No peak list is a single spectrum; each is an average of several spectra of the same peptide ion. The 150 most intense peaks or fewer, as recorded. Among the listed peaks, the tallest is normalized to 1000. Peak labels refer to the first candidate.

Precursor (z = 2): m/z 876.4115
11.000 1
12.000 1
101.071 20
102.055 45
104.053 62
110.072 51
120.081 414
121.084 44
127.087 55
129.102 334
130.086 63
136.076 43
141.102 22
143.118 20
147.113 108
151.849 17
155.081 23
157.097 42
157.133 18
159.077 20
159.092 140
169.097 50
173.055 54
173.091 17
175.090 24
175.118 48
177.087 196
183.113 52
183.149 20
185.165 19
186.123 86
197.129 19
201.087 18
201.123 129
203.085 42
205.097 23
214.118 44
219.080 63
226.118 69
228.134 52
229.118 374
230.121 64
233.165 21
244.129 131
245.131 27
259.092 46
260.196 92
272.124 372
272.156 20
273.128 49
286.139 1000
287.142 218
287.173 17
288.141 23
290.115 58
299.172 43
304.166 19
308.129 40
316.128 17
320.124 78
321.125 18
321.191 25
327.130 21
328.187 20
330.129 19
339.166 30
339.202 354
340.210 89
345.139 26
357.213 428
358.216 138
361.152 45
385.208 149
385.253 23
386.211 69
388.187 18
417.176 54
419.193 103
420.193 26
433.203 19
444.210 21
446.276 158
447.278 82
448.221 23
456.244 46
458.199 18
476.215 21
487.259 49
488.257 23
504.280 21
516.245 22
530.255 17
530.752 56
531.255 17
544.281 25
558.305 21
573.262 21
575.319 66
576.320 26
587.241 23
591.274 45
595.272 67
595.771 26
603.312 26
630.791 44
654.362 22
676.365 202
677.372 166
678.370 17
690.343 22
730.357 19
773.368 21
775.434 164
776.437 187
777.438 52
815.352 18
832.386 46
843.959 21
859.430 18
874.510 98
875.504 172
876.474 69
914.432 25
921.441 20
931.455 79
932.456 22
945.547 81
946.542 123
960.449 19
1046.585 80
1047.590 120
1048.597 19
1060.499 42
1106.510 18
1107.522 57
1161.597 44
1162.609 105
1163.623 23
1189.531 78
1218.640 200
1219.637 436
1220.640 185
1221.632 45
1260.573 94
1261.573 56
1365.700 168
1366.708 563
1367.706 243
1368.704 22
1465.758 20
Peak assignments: 177.087 (y_2 +SA), 308.129 (y_3 +M), 229.118 (b_2 +LD), 328.187 (b_3 +V), 456.244 (b_4 +Q), 603.312 (b_5 +F), 832.386 (b_7 +DN), 931.455 (b_8 +V), 1060.499 (b_9 +E), 1189.531 (b_10 +E), 1260.573 (b_11 +A), 159.077 (y_2-H2O), 290.115 (y_3-H2O), 361.152 (y_4-H2O), 815.352 (b_7-NH3), 914.432 (b_8-NH3), 201.123 (a_2), 575.319 (a_5), 101.071 (immonium Q), 102.055 (immonium E), 104.053 (immonium M), 120.081 (immonium F), 121.084 (immonium F isotope), 230.121 (b_2 isotope), 576.320 (a_5 isotope), 932.456 (b_8 isotope), 1261.573 (b_11 isotope)
Peptide: LDVQFDNVEEAIAMSA
Confidence: 0.99
Modified residues: none
Intensity explained: 18%
Backbone bonds with an ion: 11 of 15
Protein: Pyruvate kinase II (pykA, P21599)
Residues: 354-369

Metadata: Organism: Escherichia coli. The method of fragmentation was HCD.